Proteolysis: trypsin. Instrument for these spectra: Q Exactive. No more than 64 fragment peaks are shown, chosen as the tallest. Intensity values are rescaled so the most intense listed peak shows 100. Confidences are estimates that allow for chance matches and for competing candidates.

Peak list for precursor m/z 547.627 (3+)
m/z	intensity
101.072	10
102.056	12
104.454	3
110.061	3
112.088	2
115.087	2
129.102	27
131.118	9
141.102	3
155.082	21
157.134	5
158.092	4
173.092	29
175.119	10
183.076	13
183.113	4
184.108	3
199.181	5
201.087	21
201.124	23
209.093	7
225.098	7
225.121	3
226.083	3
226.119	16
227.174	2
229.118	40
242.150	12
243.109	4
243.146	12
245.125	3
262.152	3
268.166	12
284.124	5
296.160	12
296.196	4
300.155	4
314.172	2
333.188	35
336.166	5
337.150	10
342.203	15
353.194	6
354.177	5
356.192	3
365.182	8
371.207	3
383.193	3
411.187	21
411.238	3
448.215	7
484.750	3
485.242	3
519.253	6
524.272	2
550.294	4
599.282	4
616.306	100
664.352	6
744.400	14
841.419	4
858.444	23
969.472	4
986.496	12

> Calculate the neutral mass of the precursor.
Subtract 1.00728 from the m/z and multiply the result by 3: 1639.859 Da.

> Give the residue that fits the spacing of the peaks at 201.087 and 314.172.
The residue mass of leucine or isoleucine (L/I) is 113.084, which matches the gap of 113.085.

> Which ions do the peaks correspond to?
y1	175.119
y2	262.152
y3	333.188
y4	448.215
y5	519.253
y6	616.306
y7	744.400
y8	858.444
y9	986.496
y10^2	550.294
y12^2	664.352
b2	201.087
b3	314.172
y1-NH3	158.092
y2-NH3	245.125
y6-NH3	599.282
y8-NH3	841.419
y9-NH3	969.472
y9-H2O^2	484.750
y9-NH3^2	485.242
b2-H2O	183.076
b3-H2O	296.160
b4-H2O	411.187
b5-H2O	524.272
a1	102.056
a2	173.092
internal LL-CO	199.181
internal ID-CO	201.124
internal LL	227.174
internal ID	229.118
internal LQ	242.150
internal QN	243.109
internal NK	243.146
internal PAD	284.124
internal AID	300.155
internal IDL	342.203
internal LQN	356.192
internal NKPA	411.238
Q immonium	101.072
R-NH3 immonium	112.088

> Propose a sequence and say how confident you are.
EAIDLLQNKPADASR (confident, 99%)

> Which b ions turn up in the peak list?
b2 and b3.

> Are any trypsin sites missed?
No.